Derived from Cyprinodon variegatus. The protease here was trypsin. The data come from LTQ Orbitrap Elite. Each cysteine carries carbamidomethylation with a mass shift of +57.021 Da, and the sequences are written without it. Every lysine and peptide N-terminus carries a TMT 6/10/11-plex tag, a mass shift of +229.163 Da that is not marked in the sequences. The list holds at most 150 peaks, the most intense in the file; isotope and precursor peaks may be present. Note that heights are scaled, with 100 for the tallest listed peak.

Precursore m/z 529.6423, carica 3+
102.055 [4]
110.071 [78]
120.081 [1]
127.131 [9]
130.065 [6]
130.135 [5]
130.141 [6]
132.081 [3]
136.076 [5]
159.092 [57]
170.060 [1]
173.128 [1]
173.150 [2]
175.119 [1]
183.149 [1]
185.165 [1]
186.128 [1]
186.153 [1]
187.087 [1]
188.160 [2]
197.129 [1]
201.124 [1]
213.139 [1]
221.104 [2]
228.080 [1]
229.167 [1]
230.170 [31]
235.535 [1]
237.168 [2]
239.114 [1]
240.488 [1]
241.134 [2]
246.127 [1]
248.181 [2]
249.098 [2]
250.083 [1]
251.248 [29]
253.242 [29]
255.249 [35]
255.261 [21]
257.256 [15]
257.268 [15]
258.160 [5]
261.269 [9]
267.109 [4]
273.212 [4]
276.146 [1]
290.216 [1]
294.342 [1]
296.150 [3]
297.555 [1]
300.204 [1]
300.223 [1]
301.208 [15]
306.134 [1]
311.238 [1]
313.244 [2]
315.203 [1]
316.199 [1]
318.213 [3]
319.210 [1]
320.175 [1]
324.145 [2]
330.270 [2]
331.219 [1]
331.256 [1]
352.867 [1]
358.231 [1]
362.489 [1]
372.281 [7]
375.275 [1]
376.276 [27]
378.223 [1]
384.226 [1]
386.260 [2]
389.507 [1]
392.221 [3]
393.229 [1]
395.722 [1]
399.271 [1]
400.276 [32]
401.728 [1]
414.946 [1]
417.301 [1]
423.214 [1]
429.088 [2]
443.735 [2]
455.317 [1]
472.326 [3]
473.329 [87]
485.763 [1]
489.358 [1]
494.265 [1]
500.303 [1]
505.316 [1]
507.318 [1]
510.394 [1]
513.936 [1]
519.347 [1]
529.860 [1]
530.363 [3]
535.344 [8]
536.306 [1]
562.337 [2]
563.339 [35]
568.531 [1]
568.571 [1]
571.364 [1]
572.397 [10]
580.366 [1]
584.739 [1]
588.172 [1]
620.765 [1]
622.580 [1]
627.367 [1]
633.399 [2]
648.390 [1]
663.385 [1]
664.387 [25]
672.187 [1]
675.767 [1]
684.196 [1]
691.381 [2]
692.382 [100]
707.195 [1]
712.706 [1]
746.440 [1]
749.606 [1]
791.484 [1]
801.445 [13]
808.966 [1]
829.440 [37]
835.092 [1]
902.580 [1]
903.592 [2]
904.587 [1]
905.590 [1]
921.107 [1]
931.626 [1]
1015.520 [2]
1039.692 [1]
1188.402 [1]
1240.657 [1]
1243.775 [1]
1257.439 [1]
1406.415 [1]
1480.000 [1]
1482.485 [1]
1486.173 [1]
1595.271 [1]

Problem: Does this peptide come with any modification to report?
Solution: No, there is none to report.

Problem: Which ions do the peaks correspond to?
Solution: 376.276 [y_1]; 473.329 [y_2]; 237.168 [y_2²⁺]; 572.397 [y_3]; 301.208 [b_1]; 400.276 [b_2]; 563.339 [b_3]; 692.382 [b_4]; 829.440 [b_5]; 1015.520 [b_6]; 455.317 [y_2-H2O]; 273.212 [a_1]; 372.281 [a_2]; 535.344 [a_3]; 664.387 [a_4]; 801.445 [a_5]; 197.129 [internal VP]; 239.114 [internal EH-CO]; 249.098 [internal EH-H2O]; 267.109 [internal EH]; 296.150 [internal HW-CO]; 324.145 [internal HW]; 423.214 [internal HWV]; 102.055 [E immonium]; 110.071 [H immonium]; 136.076 [Y immonium]; 159.092 [W immonium]; 230.170 [intact tag]; 127.131 [reporter]; 130.135 [reporter]; 130.141 [reporter]

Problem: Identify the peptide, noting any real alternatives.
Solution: AVYEHWVPK
Chance of being right: 0.99

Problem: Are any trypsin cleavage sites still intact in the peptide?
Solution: None were missed.